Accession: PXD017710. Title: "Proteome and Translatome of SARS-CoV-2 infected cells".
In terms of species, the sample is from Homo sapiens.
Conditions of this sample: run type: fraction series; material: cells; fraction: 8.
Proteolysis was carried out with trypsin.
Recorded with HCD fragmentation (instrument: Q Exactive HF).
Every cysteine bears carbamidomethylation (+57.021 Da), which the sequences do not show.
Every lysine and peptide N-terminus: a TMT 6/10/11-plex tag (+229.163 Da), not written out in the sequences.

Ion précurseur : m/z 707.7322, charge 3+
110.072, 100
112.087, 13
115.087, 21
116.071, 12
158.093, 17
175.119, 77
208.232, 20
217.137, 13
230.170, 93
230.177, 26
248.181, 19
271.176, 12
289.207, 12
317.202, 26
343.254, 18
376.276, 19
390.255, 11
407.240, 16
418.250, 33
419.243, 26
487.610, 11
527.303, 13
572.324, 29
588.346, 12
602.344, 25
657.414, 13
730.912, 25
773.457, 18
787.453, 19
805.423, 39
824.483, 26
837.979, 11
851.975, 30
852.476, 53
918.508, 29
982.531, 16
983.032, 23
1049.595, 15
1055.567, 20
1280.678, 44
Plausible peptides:
1. STPGLRPQHLSGLEMIR, almost certain
Molecular formula: C89[13C]4H158N27[15N]O26S
Matched intensity: 73%
Bonds covered: 11 of 16
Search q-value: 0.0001
Source protein: RNA 3'-terminal phosphate cyclase (RTCA, O00442)
Protein's organism: Homo sapiens
Neutral mass: 2120.175 Da
Matched peaks:
| m/z | ion |
|---|---|
| 110.072 | imm H |
| 230.170 | cleaved tag |
| 175.119 | y1 |
| 852.476 | y15++ |
| 1280.678 | y11 |
| 805.423 | y7 |
| 418.250 | b2 |
| 851.975 | b14++ |
| 572.324 | b4 |
| 918.508 | y8 |
| 419.243 | y3 |
| 824.483 | b6-NH3 |
| 317.202 | b1 |
| 730.912 | b12++ |
| 602.344 | b9++ |
| 1055.567 | y9 |
| 787.453 | b13++ |
| 158.093 | y1-NH3 |
| 1049.595 | b8-NH3 |
| 112.087 | imm R-NH3 |
| 289.207 | a1 |
| 271.176 | y2-NH3 |
| 390.255 | a2 |